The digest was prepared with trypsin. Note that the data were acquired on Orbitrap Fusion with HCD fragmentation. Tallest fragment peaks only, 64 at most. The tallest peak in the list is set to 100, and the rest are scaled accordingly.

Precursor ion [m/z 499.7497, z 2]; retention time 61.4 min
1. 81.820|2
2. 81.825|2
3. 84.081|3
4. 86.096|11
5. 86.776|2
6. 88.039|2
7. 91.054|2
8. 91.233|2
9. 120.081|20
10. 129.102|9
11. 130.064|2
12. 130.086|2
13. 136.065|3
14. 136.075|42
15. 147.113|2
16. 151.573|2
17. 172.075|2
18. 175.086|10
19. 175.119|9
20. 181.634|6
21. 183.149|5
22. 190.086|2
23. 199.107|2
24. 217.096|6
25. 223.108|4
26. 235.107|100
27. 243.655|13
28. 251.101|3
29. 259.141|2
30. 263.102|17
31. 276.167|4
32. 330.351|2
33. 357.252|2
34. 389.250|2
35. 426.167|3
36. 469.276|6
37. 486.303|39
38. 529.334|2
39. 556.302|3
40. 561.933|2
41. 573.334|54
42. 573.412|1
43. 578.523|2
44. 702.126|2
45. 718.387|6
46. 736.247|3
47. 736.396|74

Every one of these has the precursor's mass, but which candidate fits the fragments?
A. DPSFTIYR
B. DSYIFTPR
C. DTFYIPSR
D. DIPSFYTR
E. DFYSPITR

Choice E, DFYSPITR.

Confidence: 99%
Peaks accounted for:
m/z 175.12: y1
m/z 276.17: y2
m/z 389.25: y3
m/z 486.30: y4
m/z 243.66: y4 2+
m/z 573.33: y5
m/z 736.40: y6
m/z 263.10: b2
m/z 426.17: b3
m/z 259.14: y2-NH3
m/z 469.28: y4-NH3
m/z 718.39: y6-H2O
m/z 88.04: a1
m/z 235.11: a2
m/z 223.11: int. YS-CO
m/z 251.10: int. YS
m/z 86.10: imm. L/I
m/z 120.08: imm. F
m/z 136.08: imm. Y